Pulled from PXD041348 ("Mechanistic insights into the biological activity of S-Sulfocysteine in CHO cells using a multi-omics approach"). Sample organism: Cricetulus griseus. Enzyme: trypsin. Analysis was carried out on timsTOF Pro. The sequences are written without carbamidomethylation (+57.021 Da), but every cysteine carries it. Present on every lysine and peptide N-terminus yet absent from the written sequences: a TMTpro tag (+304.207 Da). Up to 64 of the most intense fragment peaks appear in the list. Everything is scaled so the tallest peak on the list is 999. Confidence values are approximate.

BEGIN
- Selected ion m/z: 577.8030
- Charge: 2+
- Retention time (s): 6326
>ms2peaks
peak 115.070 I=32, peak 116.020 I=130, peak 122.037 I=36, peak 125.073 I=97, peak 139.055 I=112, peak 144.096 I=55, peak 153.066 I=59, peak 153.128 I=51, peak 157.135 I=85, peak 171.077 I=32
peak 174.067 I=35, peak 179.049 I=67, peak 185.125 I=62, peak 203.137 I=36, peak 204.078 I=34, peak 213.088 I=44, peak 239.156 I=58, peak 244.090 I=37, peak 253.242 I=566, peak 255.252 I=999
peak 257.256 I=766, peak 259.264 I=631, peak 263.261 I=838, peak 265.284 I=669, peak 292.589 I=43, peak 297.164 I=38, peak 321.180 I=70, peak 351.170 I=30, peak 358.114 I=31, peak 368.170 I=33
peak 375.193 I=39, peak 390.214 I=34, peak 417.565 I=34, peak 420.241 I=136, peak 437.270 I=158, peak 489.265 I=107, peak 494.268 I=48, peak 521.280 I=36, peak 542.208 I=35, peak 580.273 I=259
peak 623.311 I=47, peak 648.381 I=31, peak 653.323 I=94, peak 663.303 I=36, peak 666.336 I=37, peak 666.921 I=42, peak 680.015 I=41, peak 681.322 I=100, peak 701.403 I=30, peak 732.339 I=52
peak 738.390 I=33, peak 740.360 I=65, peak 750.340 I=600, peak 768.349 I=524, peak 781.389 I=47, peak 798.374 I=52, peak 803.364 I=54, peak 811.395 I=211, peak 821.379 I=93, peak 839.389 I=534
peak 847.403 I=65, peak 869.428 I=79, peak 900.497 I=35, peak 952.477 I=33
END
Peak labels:
203.137 y2
420.241 b1
580.273 b2
681.322 b3
768.349 b4
839.389 b5
952.477 b6
663.303 b3-H2O
750.340 b4-H2O
821.379 b5-H2O
653.323 a3
740.360 a4
811.395 a5
Call: DCTSALAL, probability 99%
Modifications: only the fixed ones; Formula: C42[13C]7H84N10[15N]2O17S; Theoretical neutral mass: 1153.5974 Da; Error: -5.1 ppm; Cleavages seen: 6 of 7; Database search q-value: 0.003; Taxon: Cricetulus griseus; Cleavage: one end was not made by the enzyme; Order not shown by the fragments: A7-L8